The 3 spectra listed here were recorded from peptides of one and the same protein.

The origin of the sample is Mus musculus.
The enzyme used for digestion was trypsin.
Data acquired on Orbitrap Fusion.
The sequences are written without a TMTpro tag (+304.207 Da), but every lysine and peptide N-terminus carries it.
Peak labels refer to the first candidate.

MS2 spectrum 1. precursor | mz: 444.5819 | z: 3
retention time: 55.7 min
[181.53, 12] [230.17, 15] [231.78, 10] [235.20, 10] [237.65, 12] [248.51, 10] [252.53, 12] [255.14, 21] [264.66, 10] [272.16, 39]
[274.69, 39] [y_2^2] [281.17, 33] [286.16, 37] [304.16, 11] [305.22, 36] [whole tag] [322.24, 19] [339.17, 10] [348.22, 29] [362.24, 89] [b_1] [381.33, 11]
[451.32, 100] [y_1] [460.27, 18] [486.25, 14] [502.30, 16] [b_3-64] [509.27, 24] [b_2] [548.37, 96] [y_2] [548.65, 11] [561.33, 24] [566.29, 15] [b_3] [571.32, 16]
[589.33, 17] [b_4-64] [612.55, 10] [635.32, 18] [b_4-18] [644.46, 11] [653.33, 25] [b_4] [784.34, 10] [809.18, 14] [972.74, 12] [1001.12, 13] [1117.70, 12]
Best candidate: GM[Oxidation]GSMPK
P(correct): 99%

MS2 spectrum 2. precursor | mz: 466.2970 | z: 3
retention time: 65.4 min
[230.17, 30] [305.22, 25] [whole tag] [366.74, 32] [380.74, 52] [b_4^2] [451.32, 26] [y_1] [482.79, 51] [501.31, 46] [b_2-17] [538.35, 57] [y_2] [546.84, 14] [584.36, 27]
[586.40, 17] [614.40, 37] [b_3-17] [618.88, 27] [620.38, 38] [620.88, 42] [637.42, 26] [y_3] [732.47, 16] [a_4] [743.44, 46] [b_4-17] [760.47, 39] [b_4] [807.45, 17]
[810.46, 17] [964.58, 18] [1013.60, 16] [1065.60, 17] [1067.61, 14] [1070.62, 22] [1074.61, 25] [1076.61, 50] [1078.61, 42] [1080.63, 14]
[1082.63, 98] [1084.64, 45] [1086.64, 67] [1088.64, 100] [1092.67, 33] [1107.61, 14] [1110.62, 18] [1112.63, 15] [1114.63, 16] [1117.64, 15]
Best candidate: RGLEVSK
P(correct): 98%

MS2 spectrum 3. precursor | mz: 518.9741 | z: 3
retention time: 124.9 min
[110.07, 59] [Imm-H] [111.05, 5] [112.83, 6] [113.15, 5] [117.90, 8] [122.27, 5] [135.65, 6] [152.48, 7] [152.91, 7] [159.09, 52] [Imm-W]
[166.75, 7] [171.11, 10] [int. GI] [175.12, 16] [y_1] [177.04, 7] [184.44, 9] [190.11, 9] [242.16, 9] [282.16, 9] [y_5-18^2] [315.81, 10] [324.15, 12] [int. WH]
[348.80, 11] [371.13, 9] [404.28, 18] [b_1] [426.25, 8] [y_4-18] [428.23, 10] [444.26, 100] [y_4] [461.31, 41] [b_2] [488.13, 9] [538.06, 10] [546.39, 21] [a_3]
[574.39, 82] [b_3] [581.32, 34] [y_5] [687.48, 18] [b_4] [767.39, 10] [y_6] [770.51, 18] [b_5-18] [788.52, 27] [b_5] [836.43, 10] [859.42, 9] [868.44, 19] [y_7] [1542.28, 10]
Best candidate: VGIITWHPTAR
P(correct): 99%

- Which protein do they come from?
  Coronin-1B (Coro1b, Q9WUM3).

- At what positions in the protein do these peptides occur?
  VGIITWHPTAR (135-145), GMGSMPK (318-324), RGLEVSK (325-331).

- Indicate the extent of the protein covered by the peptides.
  The covered part amounts to 25 of 484 residues (5%).